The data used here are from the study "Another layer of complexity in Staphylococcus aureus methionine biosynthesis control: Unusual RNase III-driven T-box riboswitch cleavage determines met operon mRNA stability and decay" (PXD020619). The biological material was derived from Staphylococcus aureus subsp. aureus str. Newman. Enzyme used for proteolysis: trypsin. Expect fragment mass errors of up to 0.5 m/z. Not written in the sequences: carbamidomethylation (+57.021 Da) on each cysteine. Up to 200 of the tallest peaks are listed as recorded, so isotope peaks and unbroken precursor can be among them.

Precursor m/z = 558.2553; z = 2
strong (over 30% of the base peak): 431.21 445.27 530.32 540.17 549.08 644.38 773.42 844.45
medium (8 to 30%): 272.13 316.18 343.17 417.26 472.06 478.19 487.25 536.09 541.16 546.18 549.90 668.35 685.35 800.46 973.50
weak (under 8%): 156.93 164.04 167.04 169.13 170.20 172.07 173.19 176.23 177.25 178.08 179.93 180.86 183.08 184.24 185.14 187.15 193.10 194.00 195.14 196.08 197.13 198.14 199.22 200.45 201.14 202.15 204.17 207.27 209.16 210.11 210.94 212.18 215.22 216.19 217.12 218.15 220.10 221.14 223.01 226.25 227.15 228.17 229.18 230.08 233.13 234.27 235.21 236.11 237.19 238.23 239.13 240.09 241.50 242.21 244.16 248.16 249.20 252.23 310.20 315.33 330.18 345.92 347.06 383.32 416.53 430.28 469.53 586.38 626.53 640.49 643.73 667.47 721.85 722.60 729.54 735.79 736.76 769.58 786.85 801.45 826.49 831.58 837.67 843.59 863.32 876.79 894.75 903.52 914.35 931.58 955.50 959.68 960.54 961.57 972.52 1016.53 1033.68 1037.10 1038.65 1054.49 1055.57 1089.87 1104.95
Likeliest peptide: AAEAENVDMR[+10.0083] (confident, 99%)
PTMs: a heavy SILAC label on R10 | Chemical formula: C37[13C]6H72N10[15N]4O18S | Explained intensity: 59% | Source protein: Translation initiation factor IF-2 (infB, A6QGG8)
Assigned peaks: prec-H2O++ = 549.08, y6 = 773.42, y7 = 844.45, y4 = 530.32, y3 = 431.21, y5 = 644.38, y8++ = 487.25, y2 = 316.18, b8 = 800.46, y8-H2O++ = 478.19, y8 = 973.50, b4 = 343.17, b7 = 685.35, b3 = 272.13, b7-NH3 = 668.35, b6 = 586.38, b7-H2O = 667.47, a4 = 315.33, b8 isotope = 801.45, y1 = 185.14, y8-H2O = 955.50, y7-H2O = 826.49, b9-NH3 = 914.35